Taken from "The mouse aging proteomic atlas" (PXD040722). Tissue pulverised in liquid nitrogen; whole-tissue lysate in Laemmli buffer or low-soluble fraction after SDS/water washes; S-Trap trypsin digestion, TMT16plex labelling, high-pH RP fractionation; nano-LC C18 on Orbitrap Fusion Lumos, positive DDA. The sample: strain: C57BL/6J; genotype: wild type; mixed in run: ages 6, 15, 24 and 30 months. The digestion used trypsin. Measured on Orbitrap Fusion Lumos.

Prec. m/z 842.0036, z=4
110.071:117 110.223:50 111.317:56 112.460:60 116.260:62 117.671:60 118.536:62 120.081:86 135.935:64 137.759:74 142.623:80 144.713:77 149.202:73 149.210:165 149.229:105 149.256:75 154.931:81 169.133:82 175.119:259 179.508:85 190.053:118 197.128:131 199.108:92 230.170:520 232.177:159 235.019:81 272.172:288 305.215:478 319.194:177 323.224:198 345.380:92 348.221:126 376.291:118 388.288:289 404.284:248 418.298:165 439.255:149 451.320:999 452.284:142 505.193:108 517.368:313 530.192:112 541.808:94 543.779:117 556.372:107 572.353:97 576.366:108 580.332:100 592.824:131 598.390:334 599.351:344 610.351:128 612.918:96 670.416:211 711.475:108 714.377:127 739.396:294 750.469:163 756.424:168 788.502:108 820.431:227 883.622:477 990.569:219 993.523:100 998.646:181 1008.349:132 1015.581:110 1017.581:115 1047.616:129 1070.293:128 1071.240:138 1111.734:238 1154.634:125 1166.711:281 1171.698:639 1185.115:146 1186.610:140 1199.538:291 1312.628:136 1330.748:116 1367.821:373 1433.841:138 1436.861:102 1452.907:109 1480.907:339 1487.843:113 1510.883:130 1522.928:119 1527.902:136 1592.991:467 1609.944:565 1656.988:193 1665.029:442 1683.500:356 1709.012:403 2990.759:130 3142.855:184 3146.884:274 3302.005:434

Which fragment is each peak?
| m/z | ion |
|---|---|
| 451.32 | y1 |
| 883.62 | y2 |
| 998.65 | y3 |
| 1111.73 | y4 |
| 556.37 | y4^2 |
| 612.92 | y5^2 |
| 1656.99 | y9 |
| 452.28 | b1 |
| 610.35 | b3 |
| 739.40 | b4 |
| 1171.70 | b5 |
| 1367.82 | b7 |
| 1480.91 | b8 |
| 1609.94 | b9 |
| 1709.01 | b10 |
| 1592.99 | y9-CH4SO |
| 1452.91 | a8 |
| 439.26 | PVIE internal |
| 120.08 | imm(F) |
| 305.22 | cleaved tag |

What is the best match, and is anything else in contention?
[+304.2071]-FSAEK[+304.2071]PVIEVPSM[+15.9949]TILDK[+304.2071]K[+304.2071]
Confidence: very strong, 99%

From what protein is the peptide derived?
Volume-regulated anion channel subunit LRRC8D (Lrrc8d, Q8BGR2), residues 262 to 280.

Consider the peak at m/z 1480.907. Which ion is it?
The ion b8 gives the peak at m/z 1480.907; it corresponds to the first 8 residues (FSAEKPVI), charge 1+.

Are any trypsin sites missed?
1: after K18.